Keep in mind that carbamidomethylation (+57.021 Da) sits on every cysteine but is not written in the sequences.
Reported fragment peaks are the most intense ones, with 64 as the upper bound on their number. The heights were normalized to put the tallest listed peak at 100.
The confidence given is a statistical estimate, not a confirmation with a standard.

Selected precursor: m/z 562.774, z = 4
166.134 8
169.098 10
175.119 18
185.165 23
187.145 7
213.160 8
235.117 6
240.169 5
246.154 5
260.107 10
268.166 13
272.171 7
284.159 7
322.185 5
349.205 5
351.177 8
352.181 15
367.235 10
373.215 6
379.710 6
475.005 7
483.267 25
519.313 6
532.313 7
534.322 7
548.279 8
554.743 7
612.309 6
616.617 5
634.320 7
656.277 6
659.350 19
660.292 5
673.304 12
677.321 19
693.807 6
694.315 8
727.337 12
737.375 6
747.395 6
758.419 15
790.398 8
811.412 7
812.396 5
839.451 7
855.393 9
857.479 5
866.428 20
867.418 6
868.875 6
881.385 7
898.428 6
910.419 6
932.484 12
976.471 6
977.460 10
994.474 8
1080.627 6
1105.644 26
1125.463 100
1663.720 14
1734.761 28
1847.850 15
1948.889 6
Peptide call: VLSTLANYHEQHQDEPGPGR
Confidence in the match: very strong, 99%
Modifications: none; Monoisotopic mass: 2247.0669 Da; Explained intensity: 26%; Neutral mass: 2247.067 Da
Interpreted peaks: 1734.761 -> y15, 483.267 -> y5, 185.165 -> a2, 175.119 -> y1, 1847.850 -> y16, 1663.720 -> y14, 727.337 -> y7, 855.393 -> y8, 213.160 -> b2, 694.315 -> y12²⁺ 13C, 1948.889 -> y17, 612.309 -> y6, 693.807 -> y12²⁺, 616.617 -> y16³⁺

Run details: The sample analysed here came from Enterobacter cloacae. Recorded for this sample: strain: ATCC 23355; material: cell lysate; extract: streptavidin enrichment of click-labelled proteins. Proteins were subjected to digestion with trypsin. Spectra from Q Exactive Plus. Multiply charged fragments may be listed at their singly charged m/z, since the data were charge-deconvoluted.